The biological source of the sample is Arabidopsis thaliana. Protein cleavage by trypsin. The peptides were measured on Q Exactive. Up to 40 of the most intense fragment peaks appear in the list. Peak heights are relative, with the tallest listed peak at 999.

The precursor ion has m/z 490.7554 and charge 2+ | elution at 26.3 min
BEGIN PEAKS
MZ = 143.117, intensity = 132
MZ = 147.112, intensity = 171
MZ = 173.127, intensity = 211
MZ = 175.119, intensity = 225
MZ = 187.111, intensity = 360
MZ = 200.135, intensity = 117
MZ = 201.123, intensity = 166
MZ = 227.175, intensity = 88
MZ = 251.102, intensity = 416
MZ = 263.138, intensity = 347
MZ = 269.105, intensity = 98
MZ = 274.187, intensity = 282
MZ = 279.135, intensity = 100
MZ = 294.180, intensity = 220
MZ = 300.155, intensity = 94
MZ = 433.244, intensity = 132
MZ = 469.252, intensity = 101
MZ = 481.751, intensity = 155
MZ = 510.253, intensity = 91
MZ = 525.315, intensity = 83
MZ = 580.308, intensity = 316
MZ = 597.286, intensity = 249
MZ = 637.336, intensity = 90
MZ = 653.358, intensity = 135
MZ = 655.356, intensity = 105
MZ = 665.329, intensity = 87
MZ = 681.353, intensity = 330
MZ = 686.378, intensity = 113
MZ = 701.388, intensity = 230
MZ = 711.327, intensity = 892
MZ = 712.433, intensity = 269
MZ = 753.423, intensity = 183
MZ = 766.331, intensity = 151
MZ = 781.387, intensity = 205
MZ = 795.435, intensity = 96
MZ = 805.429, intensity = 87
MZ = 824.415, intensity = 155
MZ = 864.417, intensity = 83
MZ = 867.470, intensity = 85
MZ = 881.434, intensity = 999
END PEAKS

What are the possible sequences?
VGINSSEFK, probability 0.99

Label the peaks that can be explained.
y8 881.434 | y6 711.327 | y5 597.286 | y2 294.180 | y1 147.112 | p-H2O²⁺ 481.751 | y7 824.415 | y4 510.253

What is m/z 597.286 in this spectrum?
That peak, m/z 597.286, is y5: the last 5 residues (SSEFK), charge 1+.

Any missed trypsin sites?
Missed sites: 0.